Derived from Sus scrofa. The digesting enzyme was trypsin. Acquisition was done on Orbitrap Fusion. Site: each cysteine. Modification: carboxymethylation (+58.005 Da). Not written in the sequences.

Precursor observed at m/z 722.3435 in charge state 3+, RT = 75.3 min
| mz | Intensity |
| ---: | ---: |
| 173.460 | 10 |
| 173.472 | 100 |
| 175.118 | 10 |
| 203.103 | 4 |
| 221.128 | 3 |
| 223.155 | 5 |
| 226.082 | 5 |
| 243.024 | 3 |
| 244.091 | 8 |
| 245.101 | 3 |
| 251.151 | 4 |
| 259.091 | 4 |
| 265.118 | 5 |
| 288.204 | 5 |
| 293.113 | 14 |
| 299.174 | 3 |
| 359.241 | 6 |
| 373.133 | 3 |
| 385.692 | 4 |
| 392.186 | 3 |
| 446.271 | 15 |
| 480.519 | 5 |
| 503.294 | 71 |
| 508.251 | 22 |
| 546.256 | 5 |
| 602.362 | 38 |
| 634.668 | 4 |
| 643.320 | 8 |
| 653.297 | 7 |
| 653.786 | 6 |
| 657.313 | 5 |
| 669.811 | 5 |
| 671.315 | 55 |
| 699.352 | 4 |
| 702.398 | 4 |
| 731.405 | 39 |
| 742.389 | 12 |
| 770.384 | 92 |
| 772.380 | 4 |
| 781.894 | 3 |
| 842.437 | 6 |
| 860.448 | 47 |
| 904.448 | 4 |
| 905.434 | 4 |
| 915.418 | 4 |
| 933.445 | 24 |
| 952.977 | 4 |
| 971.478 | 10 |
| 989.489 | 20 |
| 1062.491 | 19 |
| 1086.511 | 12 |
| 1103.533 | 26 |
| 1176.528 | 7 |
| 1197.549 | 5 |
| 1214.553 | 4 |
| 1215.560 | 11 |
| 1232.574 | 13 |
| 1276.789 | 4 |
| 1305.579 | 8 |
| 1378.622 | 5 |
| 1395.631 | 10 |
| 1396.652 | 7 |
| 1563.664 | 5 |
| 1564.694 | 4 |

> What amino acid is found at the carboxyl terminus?
Arginine, symbol R.

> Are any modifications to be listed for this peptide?
No, none.

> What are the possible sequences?
HIDAAYVYENEEEVGSALR
Match confidence: 0.99

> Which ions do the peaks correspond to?
175.118 (y1 +R) | 288.204 (y2 +L) | 359.241 (y3 +A) | 446.271 (y4 +S) | 503.294 (y5 +G) | 602.362 (y6 +V) | 731.405 (y7 +E) | 860.448 (y8 +E) | 989.489 (y9 +E) | 1103.533 (y10 +N) | 1232.574 (y11 +E) | 1395.631 (y12 +Y) | 251.151 (b2 +HI) | 508.251 (b5 +DAA) | 671.315 (b6 +Y) | 770.384 (b7 +V) | 385.692 (b7(2+)) | 933.445 (b8 +Y) | 1062.491 (b9 +E) | 1176.528 (b10 +N) | 1305.579 (b11 +E) | 653.297 (b11(2+)) | 1563.664 (b13 +EE) | 842.437 (y8-H2O) | 971.478 (y9-H2O) | 1086.511 (y10-NH3) | 1214.553 (y11-H2O) | 1215.560 (y11-NH3) | 1378.622 (y12-NH3) | 223.155 (a2) | 643.320 (a6) | 742.389 (a7) | 226.082 (int(EN-H2O)) | 244.091 (int(EN)) | 259.091 (int(EE)) | 265.118 (int(YE-CO)) | 293.113 (int(YE)) | 373.133 (int(ENE))

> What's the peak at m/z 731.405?
For m/z 731.405, the assignment is y7: the last 7 residues (EVGSALR), charge 1+.